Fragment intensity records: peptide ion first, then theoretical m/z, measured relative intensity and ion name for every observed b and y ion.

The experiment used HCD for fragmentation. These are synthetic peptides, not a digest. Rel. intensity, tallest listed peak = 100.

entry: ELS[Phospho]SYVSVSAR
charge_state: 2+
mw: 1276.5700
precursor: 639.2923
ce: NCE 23
msms:
  175.119: 2  # y1
  243.134: 10  # b2
  246.156: 6  # y2
  333.188: 44  # y3
  410.132: 5  # b3
  432.257: 15  # y4
  519.289: 100  # y5
  618.357: 65  # y6
  660.228: 3  # b5
  759.296: 2  # b6
  781.420: 23  # y7
  868.452: 11  # y8
  1035.451: 20  # y9

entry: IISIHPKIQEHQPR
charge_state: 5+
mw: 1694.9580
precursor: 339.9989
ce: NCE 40
msms:
  136.589: 4  # y2^2
  175.119: 61  # y1
  269.148: 11  # y4^2
  272.172: 100  # y2
  314.207: 2  # b3
  397.699: 3  # y6^2
  400.230: 39  # y3
  423.899: 2  # y10^3
  454.241: 7  # y7^2
  518.288: 10  # y8^2
  537.289: 60  # y4
  566.815: 12  # y9^2
  666.332: 31  # y5
  794.390: 51  # y6
  907.474: 48  # y7
  1035.569: 11  # y8
  1132.622: 5  # y9

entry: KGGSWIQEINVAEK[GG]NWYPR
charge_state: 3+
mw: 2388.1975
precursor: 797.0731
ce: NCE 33
msms:
  175.119: 21  # y1
  186.124: 12  # b2
  272.172: 84  # y2
  315.174: 9  # b6^2
  379.203: 7  # b7^2
  435.235: 47  # y3
  443.725: 22  # b8^2
  489.251: 16  # y6^2
  500.267: 7  # b9^2
  516.257: 25  # b5
  557.288: 9  # b10^2
  589.291: 6  # y8^2
  606.822: 7  # b11^2
  621.314: 34  # y4
  629.341: 50  # b6
  735.357: 72  # y5
  757.399: 38  # b7
  886.442: 88  # b8
  977.495: 48  # y6
  999.526: 34  # b9
  1106.538: 63  # y7
  1113.569: 55  # b10
  1177.575: 100  # y8
  1212.637: 17  # b11
  1276.643: 24  # y9
  1283.674: 10  # b12
  1390.686: 31  # y10
  1412.717: 11  # b13

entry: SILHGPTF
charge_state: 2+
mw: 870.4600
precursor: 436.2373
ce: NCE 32
msms:
  166.086: 100  # y1
  201.123: 23  # b2
  254.648: 1  # b5^2
  267.134: 18  # y2
  303.174: 1  # b6^2
  314.207: 1  # b3
  353.698: 1  # b7^2
  364.187: 7  # y3
  392.721: 1  # y7^2
  421.208: 21  # y4
  451.266: 23  # b4
  508.288: 27  # b5
  558.267: 19  # y5
  605.341: 4  # b6
  671.351: 32  # y6
  706.388: 15  # b7
  784.435: 2  # y7

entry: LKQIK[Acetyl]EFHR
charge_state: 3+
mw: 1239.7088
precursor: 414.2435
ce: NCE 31
msms:
  156.593: 5  # y2^2
  175.119: 76  # y1
  230.127: 14  # y3^2
  242.186: 22  # b2
  312.178: 45  # y2
  370.245: 33  # b3
  379.701: 41  # y5^2
  436.243: 23  # y6^2
  459.246: 69  # y3
  483.329: 10  # b4
  500.272: 5  # y7^2
  564.320: 43  # y8^2
  588.289: 100  # y4
  758.394: 96  # y5
  871.478: 48  # y6
  999.537: 23  # y7

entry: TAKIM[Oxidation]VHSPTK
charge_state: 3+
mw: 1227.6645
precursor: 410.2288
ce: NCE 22
msms:
  147.113: 17  # y1
  173.092: 22  # b2
  248.160: 1  # y2
  281.157: 3  # b5^2
  285.156: 7  # y5^2
  301.187: 1  # b3
  345.213: 9  # y3
  399.221: 17  # b7^2
  408.208: 3  # y7^2
  432.245: 20  # y4
  442.737: 12  # b8^2
  464.750: 26  # y8^2
  491.263: 4  # b9^2
  528.797: 100  # y9^2
  541.787: 33  # b10^2
  561.307: 3  # b5
  564.316: 30  # y10^2
  569.304: 10  # y5
  660.375: 4  # b6
  668.373: 1  # y6
  815.408: 2  # y7
  884.466: 1  # b8
  928.492: 3  # y8

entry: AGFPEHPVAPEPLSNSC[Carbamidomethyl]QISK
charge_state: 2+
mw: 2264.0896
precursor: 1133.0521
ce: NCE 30
msms:
  234.145: 7  # y2
  276.134: 1  # b3
  347.229: 3  # y3
  502.230: 2  # b5
  635.318: 2  # y5
  639.289: 23  # b6
  722.350: 2  # y6
  736.341: 3  # b7
  813.911: 2  # y15^2
  835.410: 8  # b8
  836.393: 7  # y7
  882.441: 1  # y16^2
  906.447: 16  # b9
  923.425: 5  # y8
  995.489: 7  # y18^2
  1133.562: 100  # y10
  1342.679: 3  # b13
  1359.657: 16  # y12
  1430.694: 6  # y13
  1626.816: 11  # y15

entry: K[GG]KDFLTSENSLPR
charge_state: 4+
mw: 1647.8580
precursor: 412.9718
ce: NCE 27
msms:
  136.589: 4  # y2^2
  175.119: 15  # y1
  193.132: 1  # y3^2
  272.172: 100  # y2
  371.240: 2  # b2
  373.713: 2  # b5^2
  385.256: 16  # y3
  424.237: 5  # b6^2
  467.753: 3  # b7^2
  472.288: 23  # y4
  486.267: 1  # b3
  532.275: 7  # b8^2
  586.331: 10  # y5
  589.296: 5  # b9^2
  632.812: 7  # b10^2
  715.373: 1  # y6
  746.420: 10  # b5
  847.467: 7  # b6
  934.499: 3  # b7
  1063.542: 3  # b8

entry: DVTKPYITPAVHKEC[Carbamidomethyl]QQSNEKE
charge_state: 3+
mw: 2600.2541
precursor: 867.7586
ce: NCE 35
msms:
  148.060: 6  # y1
  215.103: 100  # b2
  276.155: 71  # y2
  316.150: 42  # b3
  444.245: 4  # b4
  519.241: 14  # y4
  541.298: 9  # b5
  606.273: 21  # y5
  640.283: 12  # y10^2
  704.361: 9  # b6
  708.812: 17  # y11^2
  734.332: 11  # y6
  758.346: 11  # y12^2
  817.445: 6  # b7
  842.391: 57  # y14^2
  862.390: 11  # y7
  892.915: 23  # y15^2
  918.493: 9  # b8
  949.457: 17  # y16^2
  1022.421: 18  # y8
  1030.989: 18  # y17^2
  1079.515: 75  # y18^2
  1143.563: 4  # y19^2
  1151.463: 22  # y9
  1185.651: 5  # b11
  1279.558: 28  # y10
  1416.617: 16  # y11

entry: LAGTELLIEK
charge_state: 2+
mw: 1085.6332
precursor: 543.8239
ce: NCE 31
msms:
  147.113: 5  # y1
  185.128: 41  # b2
  242.150: 8  # b3
  276.155: 10  # y2
  343.198: 2  # b4
  389.239: 15  # y3
  472.240: 2  # b5
  502.324: 11  # y4
  585.324: 6  # b6
  615.408: 14  # y5
  698.408: 4  # b7
  744.450: 17  # y6
  845.498: 9  # y7
  902.519: 100  # y8
  973.556: 50  # y9

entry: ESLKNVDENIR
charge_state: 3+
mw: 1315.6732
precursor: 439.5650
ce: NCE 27
msms:
  175.119: 24  # y1
  217.082: 6  # b2
  266.148: 6  # y4^2
  288.203: 25  # y2
  323.661: 3  # y5^2
  373.196: 2  # y6^2
  402.246: 56  # y3
  494.265: 26  # y8^2
  531.289: 100  # y4
  550.807: 12  # y9^2
  572.304: 3  # b5
  594.323: 8  # y10^2
  646.315: 98  # y5
  745.384: 7  # y6
  859.427: 15  # y7